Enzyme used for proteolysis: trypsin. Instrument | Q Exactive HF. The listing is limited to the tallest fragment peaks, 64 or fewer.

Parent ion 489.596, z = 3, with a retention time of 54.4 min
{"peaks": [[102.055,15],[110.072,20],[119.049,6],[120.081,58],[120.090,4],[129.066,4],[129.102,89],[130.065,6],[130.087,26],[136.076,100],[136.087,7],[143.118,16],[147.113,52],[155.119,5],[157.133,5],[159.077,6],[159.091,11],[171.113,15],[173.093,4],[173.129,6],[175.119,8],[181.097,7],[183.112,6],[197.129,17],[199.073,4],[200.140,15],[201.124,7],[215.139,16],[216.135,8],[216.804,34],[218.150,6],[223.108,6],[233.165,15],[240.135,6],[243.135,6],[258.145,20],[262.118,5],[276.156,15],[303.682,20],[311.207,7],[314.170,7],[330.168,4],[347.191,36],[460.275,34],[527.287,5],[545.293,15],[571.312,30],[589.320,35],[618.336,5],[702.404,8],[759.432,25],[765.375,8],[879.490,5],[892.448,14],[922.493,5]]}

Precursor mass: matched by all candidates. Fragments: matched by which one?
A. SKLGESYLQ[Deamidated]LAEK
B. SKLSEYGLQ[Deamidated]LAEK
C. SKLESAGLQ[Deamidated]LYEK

B - SKLSEYGLQ[Deamidated]LAEK.

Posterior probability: 99%
Assigned peaks: 147.113 = y1+ | 276.156 = y2+ | 347.191 = y3+ | 460.275 = y4+ | 589.320 = y5+ | 702.404 = y6+ | 759.432 = y7+ | 922.493 = y8+ | 216.135 = b2+ | 545.293 = b5+ | 765.375 = b7+ | 129.102 = y1-H2O+ | 130.087 = y1-NH3+ | 258.145 = y2-H2O+ | 330.168 = y3-NH3+ | 571.312 = y5-H2O+ | 311.207 = b3-H2O+ | 527.287 = b5-H2O+ | 143.118 = internal GL-CO | 171.113 = internal GL | 173.129 = internal LS-CO | 183.112 = internal LS-H2O | 201.124 = internal LS | 215.139 = internal LQ[Deamidated]-CO | 243.135 = internal LQ[Deamidated] | 314.170 = internal Q[Deamidated]LA | 102.055 = imm(E) | 136.076 = imm(Y)